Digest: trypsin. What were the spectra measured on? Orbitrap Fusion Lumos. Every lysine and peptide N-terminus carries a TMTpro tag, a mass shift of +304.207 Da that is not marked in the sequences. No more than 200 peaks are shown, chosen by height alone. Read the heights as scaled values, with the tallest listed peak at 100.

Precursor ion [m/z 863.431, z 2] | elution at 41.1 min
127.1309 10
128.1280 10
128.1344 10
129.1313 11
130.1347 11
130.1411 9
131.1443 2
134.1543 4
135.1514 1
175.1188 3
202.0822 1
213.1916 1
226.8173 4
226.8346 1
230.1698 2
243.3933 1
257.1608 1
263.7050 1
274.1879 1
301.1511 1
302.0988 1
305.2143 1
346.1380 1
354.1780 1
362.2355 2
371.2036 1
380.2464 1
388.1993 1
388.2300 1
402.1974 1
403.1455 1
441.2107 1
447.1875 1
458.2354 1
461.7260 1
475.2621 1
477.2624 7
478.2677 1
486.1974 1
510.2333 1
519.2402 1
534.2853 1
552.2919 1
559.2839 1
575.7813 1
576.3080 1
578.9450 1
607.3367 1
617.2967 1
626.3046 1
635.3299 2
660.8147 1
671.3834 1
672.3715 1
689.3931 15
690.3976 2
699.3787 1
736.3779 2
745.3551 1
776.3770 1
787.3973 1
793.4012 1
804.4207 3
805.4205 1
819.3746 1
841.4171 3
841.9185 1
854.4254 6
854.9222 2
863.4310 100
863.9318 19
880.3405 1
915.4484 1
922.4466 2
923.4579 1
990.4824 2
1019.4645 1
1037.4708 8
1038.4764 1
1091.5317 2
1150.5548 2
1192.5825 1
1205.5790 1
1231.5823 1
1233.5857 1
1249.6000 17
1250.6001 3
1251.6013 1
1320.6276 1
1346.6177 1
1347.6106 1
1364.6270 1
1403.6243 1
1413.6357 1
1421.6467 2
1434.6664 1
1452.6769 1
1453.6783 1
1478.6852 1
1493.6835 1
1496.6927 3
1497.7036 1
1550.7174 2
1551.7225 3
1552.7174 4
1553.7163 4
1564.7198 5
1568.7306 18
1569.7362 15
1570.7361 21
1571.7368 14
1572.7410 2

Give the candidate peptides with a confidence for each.
GDGTTGEDITSNVR
Confidence: 99%

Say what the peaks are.
tag reporter	127.13
tag reporter	128.13
tag reporter	128.13
tag reporter	129.13
tag reporter	130.13
tag reporter	130.14
tag reporter	131.14
tag reporter	134.15
tag reporter	135.15
y1	175.12
int(SN)	202.08
y2-17	257.16
y2	274.19
int(SNV)	301.15
int(GED)	302.10
intact tag	305.21
b1	362.24
y3-17	371.20
y3	388.23
int(TSNV)	402.20
int(TGED)	403.15
y4-17	458.24
y4	475.26
b2	477.26
b2 13C	478.27
b3	534.29
y5-17	559.28
y5	576.31
a4	607.34
b4	635.33
y6-18	671.38
y6-17	672.37
y6	689.39
y6 13C	690.40
b5	736.38
y7-17	787.40
b6	793.40
y7	804.42
y7 13C	805.42
p-18^2	854.43
p-18^2 13C	854.92
p^2	863.43
p^2 13C	863.93
y8-18	915.45
b7	922.45
b7 13C	923.46
y9	990.48
b8-18	1019.46
b8	1037.47
b8 13C	1038.48
y10	1091.53
b9	1150.55
y11	1192.58
y12-18	1231.58
b10-18	1233.59
y12	1249.60
y12 13C	1250.60
y12 13C2	1251.60
b11-18	1320.63
y13-18	1346.62
y13-17	1347.61
y13	1364.63
b12-18	1434.67
b12	1452.68
b12 13C	1453.68

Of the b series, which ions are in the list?
b1, b2, b3, b4, b5, b6, b7, b8, b9 and b12.

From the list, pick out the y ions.
y1, y2, y3, y4, y5, y6, y7, y9, y10, y11, y12 and y13.

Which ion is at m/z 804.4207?
Assignment for m/z 804.4207: y7, i.e. the last 7 residues (DITSNVR), charge 1+.

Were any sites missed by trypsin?
No missed cleavages.